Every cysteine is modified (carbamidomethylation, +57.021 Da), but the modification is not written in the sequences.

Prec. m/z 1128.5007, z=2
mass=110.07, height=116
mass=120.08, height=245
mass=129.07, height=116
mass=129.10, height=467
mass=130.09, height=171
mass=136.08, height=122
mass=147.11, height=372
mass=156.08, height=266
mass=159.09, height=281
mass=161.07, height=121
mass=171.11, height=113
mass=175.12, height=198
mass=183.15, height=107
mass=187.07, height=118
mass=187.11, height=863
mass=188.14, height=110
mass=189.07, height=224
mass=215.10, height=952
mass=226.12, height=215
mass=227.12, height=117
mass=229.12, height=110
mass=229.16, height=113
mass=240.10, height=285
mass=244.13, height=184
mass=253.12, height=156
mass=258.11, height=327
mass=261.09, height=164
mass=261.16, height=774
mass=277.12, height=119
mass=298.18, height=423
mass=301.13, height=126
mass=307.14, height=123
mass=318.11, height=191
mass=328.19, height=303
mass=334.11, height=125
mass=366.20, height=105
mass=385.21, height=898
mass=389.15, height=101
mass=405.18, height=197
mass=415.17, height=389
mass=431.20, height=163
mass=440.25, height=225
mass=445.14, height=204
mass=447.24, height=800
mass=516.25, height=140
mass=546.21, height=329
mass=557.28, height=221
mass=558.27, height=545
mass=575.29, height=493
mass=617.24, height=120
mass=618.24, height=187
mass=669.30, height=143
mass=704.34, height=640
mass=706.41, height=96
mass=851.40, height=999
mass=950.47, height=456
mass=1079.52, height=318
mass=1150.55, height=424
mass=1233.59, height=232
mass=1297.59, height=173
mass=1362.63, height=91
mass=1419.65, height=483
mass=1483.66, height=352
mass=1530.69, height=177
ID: DVLGMEQGEM[Oxidation]AEVFEQWNK, very high, 99%
Formula: C97H146N24O34S2; Intensity explained: 77%; Bonds covered: 15 of 18
Assignments: 147.11 -> y1+ +K, 261.16 -> y2+ +N, 447.24 -> y3+ +W, 575.29 -> y4+ +Q, 704.34 -> y5+ +E, 851.40 -> y6+ +F, 950.47 -> y7+ +V, 1079.52 -> y8+ +E, 1150.55 -> y9+ +A, 1297.59 -> y10+ +M[Oxidation], 1483.66 -> y12+ +GE, 215.10 -> b2+ +DV, 328.19 -> b3+ +L, 385.21 -> b4+ +G, 516.25 -> b5+ +M, 129.10 -> y1-H2O+, 130.09 -> y1-NH3+, 244.13 -> y2-NH3+, 557.28 -> y4-H2O+, 558.27 -> y4-NH3+, 1233.59 -> y10-CH4SO+, 1362.63 -> y11-CH4SO+, 1419.65 -> y12-CH4SO+, 187.11 -> a2+, 161.07 -> internal GM-CO, 171.11 -> internal LG, 187.07 -> internal GE, 189.07 -> internal GM, 229.12 -> internal EV, 240.10 -> internal EQ-H2O, 258.11 -> internal EQ, 261.09 -> internal ME, 277.12 -> internal FE, 318.11 -> internal GME, 334.11 -> internal GEM[Oxidation], 389.15 -> internal MEQ, 405.18 -> internal FEQ, 431.20 -> internal LGME, 120.08 -> imm(F), 159.09 -> imm(W)

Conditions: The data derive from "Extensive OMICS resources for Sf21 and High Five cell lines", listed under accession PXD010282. Organisms in this study: Spodoptera frugiperda and Trichoplusia ni. Protein cleavage by trypsin. Multiply charged fragments may be listed at their singly charged m/z, since the data were charge-deconvoluted.